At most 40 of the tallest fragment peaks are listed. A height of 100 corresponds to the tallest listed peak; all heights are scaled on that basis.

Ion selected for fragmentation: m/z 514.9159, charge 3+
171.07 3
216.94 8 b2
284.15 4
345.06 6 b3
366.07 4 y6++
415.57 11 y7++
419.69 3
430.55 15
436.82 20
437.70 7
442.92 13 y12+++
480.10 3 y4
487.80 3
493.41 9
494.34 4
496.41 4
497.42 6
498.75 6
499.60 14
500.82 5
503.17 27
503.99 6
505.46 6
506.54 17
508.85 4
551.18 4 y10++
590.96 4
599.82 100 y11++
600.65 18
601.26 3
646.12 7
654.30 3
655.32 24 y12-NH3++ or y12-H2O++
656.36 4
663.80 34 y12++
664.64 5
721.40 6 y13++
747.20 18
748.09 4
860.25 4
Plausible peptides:
1. TDQPTGLVNHM[Oxidation]ASR (confident)
Theoretical neutral mass: 1541.7256 Da | Error: +0.1 ppm | Intensity explained: 47% | Cleavages seen: 7 of 13 | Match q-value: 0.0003 | Residues the ladder does not order: T5-L7, N9-H10, M11-R14

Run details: Organism: Ceratopteris richardii. Sample conditions: run type: fraction series; material: frond extract; extract: native extract, size exclusion chromatography. The sample was digested using trypsin. For these measurements the instrument was Orbitrap Fusion. Fragments were measured at unit resolution, so match them within 0.5 m/z.